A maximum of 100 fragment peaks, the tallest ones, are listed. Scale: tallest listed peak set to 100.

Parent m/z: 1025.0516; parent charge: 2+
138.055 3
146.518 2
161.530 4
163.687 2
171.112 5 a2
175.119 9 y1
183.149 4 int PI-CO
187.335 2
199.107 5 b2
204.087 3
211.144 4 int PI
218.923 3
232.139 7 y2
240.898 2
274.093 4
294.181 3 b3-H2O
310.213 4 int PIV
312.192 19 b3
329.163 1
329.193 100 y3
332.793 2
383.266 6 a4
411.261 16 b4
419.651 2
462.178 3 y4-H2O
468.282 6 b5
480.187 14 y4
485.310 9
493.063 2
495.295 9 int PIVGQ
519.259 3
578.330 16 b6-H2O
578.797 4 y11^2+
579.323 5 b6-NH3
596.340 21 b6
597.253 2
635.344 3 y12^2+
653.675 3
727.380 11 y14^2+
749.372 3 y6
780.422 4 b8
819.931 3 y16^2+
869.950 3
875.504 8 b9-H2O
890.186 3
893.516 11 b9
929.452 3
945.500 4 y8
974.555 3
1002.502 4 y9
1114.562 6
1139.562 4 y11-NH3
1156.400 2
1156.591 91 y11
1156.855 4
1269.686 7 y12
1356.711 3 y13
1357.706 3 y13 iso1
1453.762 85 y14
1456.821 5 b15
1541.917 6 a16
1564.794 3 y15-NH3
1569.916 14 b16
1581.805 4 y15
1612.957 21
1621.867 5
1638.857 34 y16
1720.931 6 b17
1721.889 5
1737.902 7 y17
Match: TPIVGQPSIPGGPVRLC[Trioxidation]PGR [good]
Calculated monoisotopic mass: 2048.0837 Da
Explained intensity: 85%
Species: Bos taurus

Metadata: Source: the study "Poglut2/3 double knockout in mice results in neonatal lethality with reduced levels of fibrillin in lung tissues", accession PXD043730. Source species: Mus musculus. enzyme=trypsin. The mass spectrometer used was Q Exactive, with HCD as the fragmentation method.